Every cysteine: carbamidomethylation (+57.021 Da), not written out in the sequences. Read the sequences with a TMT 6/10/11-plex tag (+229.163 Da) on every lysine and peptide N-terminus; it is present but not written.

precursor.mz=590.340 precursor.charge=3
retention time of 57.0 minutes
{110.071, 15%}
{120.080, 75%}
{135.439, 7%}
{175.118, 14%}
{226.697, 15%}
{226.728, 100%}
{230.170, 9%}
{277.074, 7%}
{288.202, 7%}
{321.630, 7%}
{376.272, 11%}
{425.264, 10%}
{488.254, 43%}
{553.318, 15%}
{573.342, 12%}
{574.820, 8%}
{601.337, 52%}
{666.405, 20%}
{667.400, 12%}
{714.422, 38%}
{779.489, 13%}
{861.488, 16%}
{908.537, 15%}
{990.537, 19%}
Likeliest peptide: EEIIFELLQHLR (firm, 99%)
Mods: only the fixed ones
Elemental formula: C79[13C]4H134N19[15N]O22
Monoisotopic mass: 1768.0086 Da
Matched intensity: 71%
Cleavages seen: 10 of 11
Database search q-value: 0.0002
Observed mass: 1767.998 Da
Order not shown by the fragments: E1-E2
Fragment ions: {"110.071": "immonium H", "120.080": "immonium F", "175.118": "y1", "230.170": "cleaved tag", "288.202": "y2", "425.264": "y3", "488.254": "b2", "553.318": "y4", "573.342": "a3", "601.337": "b3", "666.405": "y5", "667.400": "y5+i", "714.422": "b4", "779.489": "y6", "861.488": "b5", "908.537": "y7", "990.537": "b6"}

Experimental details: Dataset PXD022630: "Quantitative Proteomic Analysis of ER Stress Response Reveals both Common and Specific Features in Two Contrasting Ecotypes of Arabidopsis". Taxonomy: Arabidopsis thaliana. Conditions of this sample: material: whole seedlings. The protease used was trypsin. For these measurements the instrument was Q Exactive and fragmentation was done by HCD.